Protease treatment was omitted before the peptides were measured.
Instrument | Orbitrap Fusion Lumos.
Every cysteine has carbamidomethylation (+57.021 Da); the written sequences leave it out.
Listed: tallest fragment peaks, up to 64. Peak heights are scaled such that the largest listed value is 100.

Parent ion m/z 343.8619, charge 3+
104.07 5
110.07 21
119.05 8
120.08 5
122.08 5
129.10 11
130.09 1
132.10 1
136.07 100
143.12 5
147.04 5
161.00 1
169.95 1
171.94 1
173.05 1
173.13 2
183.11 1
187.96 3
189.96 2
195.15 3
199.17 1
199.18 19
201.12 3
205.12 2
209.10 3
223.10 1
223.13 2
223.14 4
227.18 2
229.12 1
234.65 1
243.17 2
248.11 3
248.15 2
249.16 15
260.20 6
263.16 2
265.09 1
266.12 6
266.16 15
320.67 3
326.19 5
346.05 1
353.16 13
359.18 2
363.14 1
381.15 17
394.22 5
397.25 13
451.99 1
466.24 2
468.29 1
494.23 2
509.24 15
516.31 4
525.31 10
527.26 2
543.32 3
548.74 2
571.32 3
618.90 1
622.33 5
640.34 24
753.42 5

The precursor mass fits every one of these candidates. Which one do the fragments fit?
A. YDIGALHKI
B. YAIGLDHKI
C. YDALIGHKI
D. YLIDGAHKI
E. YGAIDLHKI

Option D.

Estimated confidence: 99%
Fragment assignments: 136.07 -> Y immonium; 640.34 -> y6; 110.07 -> H immonium; 199.18 -> internal LI-CO; 381.15 -> internal DGAH; 249.16 -> a2; 266.16 -> internal HK; 397.25 -> y3; 525.31 -> y5; 266.12 -> internal GAH; 260.20 -> y2; 753.42 -> y7; 394.22 -> internal GAHK; 622.33 -> y6-H2O; 320.67 -> y6^2+; 201.12 -> internal ID-CO; 209.10 -> internal AH; 263.16 -> y5^2+; 243.17 -> y2-NH3; 227.18 -> internal LI; 234.65 -> y4^2+; 229.12 -> internal ID; 132.10 -> y1; 468.29 -> y4; 173.05 -> internal DG